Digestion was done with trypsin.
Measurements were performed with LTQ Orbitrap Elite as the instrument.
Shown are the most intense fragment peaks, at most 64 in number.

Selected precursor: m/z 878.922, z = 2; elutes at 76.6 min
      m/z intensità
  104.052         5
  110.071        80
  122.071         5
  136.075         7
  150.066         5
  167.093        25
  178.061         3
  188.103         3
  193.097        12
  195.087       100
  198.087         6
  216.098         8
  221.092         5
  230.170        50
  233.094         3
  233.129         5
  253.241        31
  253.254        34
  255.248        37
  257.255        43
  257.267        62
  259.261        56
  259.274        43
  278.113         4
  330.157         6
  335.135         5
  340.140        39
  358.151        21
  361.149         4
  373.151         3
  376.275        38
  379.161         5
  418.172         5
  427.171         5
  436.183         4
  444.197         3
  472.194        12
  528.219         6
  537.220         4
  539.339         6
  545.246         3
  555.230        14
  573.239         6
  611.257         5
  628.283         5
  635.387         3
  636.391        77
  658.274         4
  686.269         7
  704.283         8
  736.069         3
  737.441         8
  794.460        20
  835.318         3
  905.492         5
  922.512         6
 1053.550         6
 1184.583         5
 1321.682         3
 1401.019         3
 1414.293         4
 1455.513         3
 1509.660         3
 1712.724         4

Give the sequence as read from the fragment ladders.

Precursor m/z 878.922 at 2+ works out to 1755.829 Da neutral mass.

The y series goes from the C-terminus, and its starting value is water plus a proton (19.018):
y1 376.275: +357.257 = K(+229.16)
y2 539.339: +163.064 = Y
y3 636.391: +97.052 = P
y4 737.441: +101.050 = T
y5 794.460: +57.019 = G
y6 922.512: +128.052 = Q
y7 1053.550: +131.038 = M
y8 1184.583: +131.033 = M
Step from the final y ion to the whole peptide (MH+): 572.25 = an unresolved gap

Beginning at a proton (1.007), read the b ions from the N-terminus:
b2 195.087: +194.080 = possibly G + H (order not shown)
b3 358.151: +163.064 = Y
b4 472.194: +114.043 = N
b5 573.239: +101.045 = T
b6 704.283: +131.044 = M
b7 835.318: +131.035 = M

Sequence with mass gaps: <gap 194.080>YNTMMQGTPYK(tmt).

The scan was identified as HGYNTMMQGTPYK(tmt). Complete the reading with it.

HG weighs 194.080, for the gap of 194.080.
The peptide's calculated mass is 1755.828 Da.

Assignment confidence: 99%
Identified fragments:
195.087 b2
110.071 Imm-H
636.391 y3
230.170 cleaved tag
340.140 b3-H2O
376.275 y1
167.093 a2
358.151 b3
794.460 y5
555.230 b5-H2O
472.194 b4
193.097 GY-CO internal
216.098 NT internal
737.441 y4
704.283 b6
136.075 Imm-Y
686.269 b6-H2O
539.339 y2
1053.550 y7
922.512 y6
198.087 NT-H2O internal
330.157 a3
573.239 b5
379.161 YNT internal
905.492 y6-NH3
335.135 GYN internal
418.172 b7²⁺
104.052 Imm-M
221.092 GY internal
1184.583 y8
361.149 YNT-H2O internal
436.183 GYNT internal
278.113 YN internal
545.246 a5
444.197 a4
233.094 TM internal
188.103 NT-CO internal
835.318 b7